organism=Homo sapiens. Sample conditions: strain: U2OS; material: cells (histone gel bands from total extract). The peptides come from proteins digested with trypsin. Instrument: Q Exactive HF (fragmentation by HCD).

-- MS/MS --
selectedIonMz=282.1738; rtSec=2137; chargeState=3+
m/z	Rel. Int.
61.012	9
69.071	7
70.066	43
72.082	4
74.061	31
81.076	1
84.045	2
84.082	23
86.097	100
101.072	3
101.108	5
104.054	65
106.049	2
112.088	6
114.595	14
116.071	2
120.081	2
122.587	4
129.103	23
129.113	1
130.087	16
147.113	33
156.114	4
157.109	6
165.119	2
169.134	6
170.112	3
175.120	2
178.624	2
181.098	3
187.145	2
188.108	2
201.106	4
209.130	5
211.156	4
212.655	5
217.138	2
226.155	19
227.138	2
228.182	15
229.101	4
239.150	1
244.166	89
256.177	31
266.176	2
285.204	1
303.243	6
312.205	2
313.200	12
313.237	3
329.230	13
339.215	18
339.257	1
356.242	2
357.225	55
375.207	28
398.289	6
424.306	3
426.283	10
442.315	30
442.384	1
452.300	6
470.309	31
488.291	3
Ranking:
1) RVTIMPK, secure, 99%
Chemical formula: C37H69N11O9S
Precursor mass error: -0.6 ppm
Backbone bonds with an ion: 5 of 6
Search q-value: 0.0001
Order not shown by the fragments: R1-V2
Fragment assignments: 70.066 = Imm-P, 72.082 = Imm-V, 74.061 = y1(2+), 84.082 = Imm-K-NH3, 86.097 = Imm-L/I, 101.108 = Imm-K, 104.054 = Imm-M, 112.088 = Imm-R-NH3, 122.587 = y2(2+), 129.103 = y1-H2O, 129.113 = a1, 130.087 = y1-NH3, 147.113 = y1, 170.112 = b3-H2O(2+), 188.108 = y3(2+), 201.106 = internal MP-CO, 226.155 = y2-H2O, 227.138 = y2-NH3, 228.182 = a2, 229.101 = internal MP, 239.150 = b2-NH3, 244.166 = y2, 256.177 = b2, 329.230 = a3, 339.215 = b3-H2O, 357.225 = b3, 375.207 = y3, 442.315 = a4, 452.300 = b4-H2O, 470.309 = b4, 488.291 = y4